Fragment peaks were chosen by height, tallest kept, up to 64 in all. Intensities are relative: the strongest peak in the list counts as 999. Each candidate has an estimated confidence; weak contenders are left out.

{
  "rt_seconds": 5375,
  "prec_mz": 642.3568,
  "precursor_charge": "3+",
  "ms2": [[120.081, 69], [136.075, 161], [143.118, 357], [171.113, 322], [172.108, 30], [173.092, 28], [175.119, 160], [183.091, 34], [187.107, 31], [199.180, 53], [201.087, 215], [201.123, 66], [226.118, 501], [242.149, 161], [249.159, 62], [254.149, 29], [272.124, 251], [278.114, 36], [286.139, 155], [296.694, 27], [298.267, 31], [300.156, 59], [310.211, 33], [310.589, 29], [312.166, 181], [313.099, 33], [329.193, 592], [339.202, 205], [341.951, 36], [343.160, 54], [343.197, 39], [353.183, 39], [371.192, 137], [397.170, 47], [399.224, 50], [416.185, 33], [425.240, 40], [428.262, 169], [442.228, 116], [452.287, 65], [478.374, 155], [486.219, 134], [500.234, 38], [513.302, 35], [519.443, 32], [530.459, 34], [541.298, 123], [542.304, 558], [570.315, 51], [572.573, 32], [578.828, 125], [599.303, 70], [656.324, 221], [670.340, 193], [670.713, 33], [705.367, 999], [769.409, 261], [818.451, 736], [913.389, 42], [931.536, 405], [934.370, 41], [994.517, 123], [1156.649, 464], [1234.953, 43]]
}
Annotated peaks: 136.075 Imm-Y | 143.118 a2 | 171.113 b2 | 173.092 AE-CO internal | 175.119 y1 | 201.087 AE internal | 226.118 PQ internal | 242.149 b3 | 254.149 VPG internal | 272.124 AEA internal | 278.114 YN internal | 286.139 AVD internal | 300.156 VAE internal | 312.166 y3-NH3 | 329.193 y3 | 339.202 IPQ internal | 343.197 a4 | 353.183 y6++ | 371.192 b4 | 399.224 AVDI internal | 425.240 VDIP internal | 428.262 y4 | 442.228 b5 | 452.287 IPQI internal | 513.302 a6 | 541.298 b6 | 542.304 y5 | 570.315 y10-NH3++ | 578.828 y10++ | 656.324 b7 | 705.367 y6 | 769.409 b8 | 818.451 y7 | 931.536 y8 | 994.517 b10 | 1156.649 y10
Candidate sequences:
1) AVAEAVDIPQILYNVPGR (99%)
Modifications: none; Molecular formula: C87H141N23O26; Precursor mass error: +3.5 ppm; Matched intensity: 84%; Source protein: 4-hydroxy-tetrahydrodipicolinate synthase (dapA, A0A2K8UE41); Residues: 121-138; Measured neutral mass: 1924.049 Da; Residues the ladder does not order: A1-V2, P9-Q10, P16-G17

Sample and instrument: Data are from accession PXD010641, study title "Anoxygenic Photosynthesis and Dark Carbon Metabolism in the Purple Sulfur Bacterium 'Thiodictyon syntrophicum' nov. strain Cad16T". The material is from Candidatus Thiodictyon syntrophicum str. Cad16. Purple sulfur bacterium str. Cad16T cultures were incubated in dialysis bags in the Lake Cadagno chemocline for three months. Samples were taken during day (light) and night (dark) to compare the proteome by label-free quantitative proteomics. Cleaved with trypsin. These are HCD spectra acquired on Q Exactive.